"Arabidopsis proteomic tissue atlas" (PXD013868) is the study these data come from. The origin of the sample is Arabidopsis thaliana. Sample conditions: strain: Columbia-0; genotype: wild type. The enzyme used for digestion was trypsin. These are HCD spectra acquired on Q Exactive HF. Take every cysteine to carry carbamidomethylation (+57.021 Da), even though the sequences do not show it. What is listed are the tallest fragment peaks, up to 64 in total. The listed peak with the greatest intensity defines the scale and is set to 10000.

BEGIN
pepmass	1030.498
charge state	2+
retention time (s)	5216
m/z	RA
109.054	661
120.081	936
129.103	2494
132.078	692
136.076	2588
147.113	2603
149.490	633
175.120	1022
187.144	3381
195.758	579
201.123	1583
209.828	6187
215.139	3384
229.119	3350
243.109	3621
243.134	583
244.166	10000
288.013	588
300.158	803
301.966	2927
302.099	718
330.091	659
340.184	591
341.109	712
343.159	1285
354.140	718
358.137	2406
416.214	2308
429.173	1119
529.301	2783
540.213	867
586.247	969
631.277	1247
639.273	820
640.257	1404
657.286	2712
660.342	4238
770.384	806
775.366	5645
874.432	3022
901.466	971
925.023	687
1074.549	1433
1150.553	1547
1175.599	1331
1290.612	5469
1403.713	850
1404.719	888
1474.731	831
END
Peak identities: y1 +K = 147.113 | y2 +P = 244.166 | y4 +GD = 416.214 | y5 +L = 529.301 | y6 +M = 660.342 | y7 +N[Deamidated] = 775.366 | y8 +V = 874.432 | y10 +SI = 1074.549 | y11 +T = 1175.599 | y12 +D = 1290.612 | y13 +I = 1403.713 | y14 +A = 1474.731 | b2 +VE = 229.119 | b3 +N = 343.159 | b5 +QD = 586.247 | b6 +A = 657.286 | y1-H2O = 129.103 | b6-H2O = 639.273 | b6-NH3 = 640.257 | a2 = 201.123 | int(NQ) = 243.109 | int(DAI) = 300.158 | int(NQD) = 358.137 | int(NQDA) = 429.173 | y13 13C = 1404.719
Best match: VENQDAIDTSIVN[Deamidated]MLGDPK
Chance of being right: 99%
Other contenders: n/a
Mods: deamidation on N13; Elemental formula: C86H142N22O34S; Theoretical neutral mass: 2058.9780 Da; Intensity explained: 66%; Backbone bonds with an ion: 14 of 18; Residues the ladder does not order: V1-E2, Q4-D5, S10-I11, G16-D17